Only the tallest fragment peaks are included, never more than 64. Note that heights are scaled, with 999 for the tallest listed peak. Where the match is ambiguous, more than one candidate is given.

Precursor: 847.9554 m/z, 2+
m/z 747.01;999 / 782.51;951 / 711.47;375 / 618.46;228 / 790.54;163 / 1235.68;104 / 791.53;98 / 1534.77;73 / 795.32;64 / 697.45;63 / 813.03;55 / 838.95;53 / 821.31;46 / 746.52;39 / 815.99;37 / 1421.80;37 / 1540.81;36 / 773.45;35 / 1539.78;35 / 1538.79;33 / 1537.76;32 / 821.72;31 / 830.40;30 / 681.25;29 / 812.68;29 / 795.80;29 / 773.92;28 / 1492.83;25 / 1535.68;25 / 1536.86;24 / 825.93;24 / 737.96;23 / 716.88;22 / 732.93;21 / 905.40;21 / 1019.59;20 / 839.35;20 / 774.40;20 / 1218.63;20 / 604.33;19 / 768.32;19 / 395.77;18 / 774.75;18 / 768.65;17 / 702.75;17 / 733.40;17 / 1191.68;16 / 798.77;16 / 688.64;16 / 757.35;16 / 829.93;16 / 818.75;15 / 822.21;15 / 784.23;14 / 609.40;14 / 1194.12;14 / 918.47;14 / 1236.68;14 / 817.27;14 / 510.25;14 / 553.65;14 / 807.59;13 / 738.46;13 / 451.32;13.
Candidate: (+304.21)-TRLDQTSEWAAL - very high, 99%
Calculated mass: 1693.8960 Da
Mass error: +0.2 ppm
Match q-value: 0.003
From protein: Glucose-6-phosphate isomerase (pgi, A0A291Q622)
Position in protein: 7-18
Precursor neutral mass: 1693.896 Da
Cleavage: one end was not made by the enzyme
Order taken from the database: T1-D4, Q5-T6, S7-E8
Assignments:
905.40: y8
790.54: b4
1019.59: b6
1235.68: b8
618.46: b8²⁺
1421.80: b9
711.47: b9²⁺
1492.83: b10
747.01: b10²⁺
782.51: b11²⁺
773.45: b4-NH3
838.95: precursor-H2O²⁺
791.53: b4 13C
1236.68: b8 13C

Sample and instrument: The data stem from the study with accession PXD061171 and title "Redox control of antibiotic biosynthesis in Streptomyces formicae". Sample species: Streptomyces formicae. Sample details: material: whole-cell biomass; medium: SFM agar; time: 5 days growth. Protein cleavage by trypsin. Run on Orbitrap Eclipse, fragmented with CID. Low-resolution MS/MS; allow 0.5 m/z on fragment masses.